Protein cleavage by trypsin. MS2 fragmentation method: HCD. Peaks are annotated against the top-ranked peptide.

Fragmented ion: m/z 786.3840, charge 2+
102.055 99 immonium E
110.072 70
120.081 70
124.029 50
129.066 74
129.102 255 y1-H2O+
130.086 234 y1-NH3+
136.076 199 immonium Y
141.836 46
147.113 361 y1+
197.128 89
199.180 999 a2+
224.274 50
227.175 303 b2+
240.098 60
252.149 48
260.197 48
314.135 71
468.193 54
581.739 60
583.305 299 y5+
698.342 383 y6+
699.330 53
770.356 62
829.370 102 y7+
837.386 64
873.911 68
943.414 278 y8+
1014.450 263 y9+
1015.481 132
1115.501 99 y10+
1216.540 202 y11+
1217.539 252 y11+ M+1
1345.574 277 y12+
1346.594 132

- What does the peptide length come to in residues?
  It has 14 residues.

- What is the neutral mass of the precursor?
  Applying (m/z − 1.00728) × 2 yields 1570.753 Da.

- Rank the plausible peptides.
  LIETTANMN(+0.98)SSYVK - 0.98

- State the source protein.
  Transcriptional regulator ATRX (ATRX, P46100), residues 359 to 372.